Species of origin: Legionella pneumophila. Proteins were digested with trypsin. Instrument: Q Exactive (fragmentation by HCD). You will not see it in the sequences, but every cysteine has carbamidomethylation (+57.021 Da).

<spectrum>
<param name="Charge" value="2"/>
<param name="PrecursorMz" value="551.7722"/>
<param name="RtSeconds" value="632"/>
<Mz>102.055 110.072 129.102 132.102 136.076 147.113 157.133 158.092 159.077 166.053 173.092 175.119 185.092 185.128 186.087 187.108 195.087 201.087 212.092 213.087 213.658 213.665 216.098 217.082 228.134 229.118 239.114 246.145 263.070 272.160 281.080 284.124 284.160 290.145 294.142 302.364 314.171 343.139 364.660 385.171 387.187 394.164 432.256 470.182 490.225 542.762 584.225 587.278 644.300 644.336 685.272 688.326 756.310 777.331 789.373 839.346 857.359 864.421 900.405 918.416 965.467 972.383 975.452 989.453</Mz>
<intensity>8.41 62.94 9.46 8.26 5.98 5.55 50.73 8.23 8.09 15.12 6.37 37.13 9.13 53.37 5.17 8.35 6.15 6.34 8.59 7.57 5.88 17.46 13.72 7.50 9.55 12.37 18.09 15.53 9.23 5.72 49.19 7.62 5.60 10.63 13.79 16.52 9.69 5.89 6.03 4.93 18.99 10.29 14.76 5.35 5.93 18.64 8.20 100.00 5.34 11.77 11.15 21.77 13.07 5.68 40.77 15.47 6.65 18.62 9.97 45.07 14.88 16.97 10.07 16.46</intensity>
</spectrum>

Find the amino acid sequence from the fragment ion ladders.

The precursor's neutral mass is 1101.530 Da, given m/z 551.7722 and charge 2+.

y fragments, read from the C-terminus, starting with one water and one proton (19.018):
y1 175.119: +156.101 = R
y2 290.145: +115.026 = D
y4 490.225: +200.080 = a gap, perhaps A + E
y5 587.278: +97.053 = P
y6 688.326: +101.048 = T
y7 789.373: +101.047 = T
y8 918.416: +129.043 = E
y9 989.453: +71.037 = A
Remainder from the last y ion to MH+: 113.08 = L/I

The b ladder begins at 1.007 (a proton) and is read from the N-terminus:
b2 185.128: +184.121 = a gap, perhaps A + L/I
b3 314.171: +129.043 = E

Sequence with mass gaps: LAETTP<gap 200.080>DR. Leu and Ile weigh the same, so both are written L.

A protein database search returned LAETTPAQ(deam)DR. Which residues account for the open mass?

200.080 Da is AQ(deam), whose residues add up to 200.080.
The peptide's calculated mass is 1101.530 Da.

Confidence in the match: 0.98
Ions assigned: 102.055 = immonium E, 157.133 = a2, 158.092 = y1-NH3, 173.092 = AE-CO internal, 175.119 = y1, 185.128 = b2, 201.087 = AE internal, 290.145 = y2, 294.142 = y5²⁺, 314.171 = b3, 490.225 = y4, 542.762 = precursor-H2O²⁺, 587.278 = y5, 688.326 = y6, 789.373 = y7, 900.405 = y8-H2O, 918.416 = y8, 989.453 = y9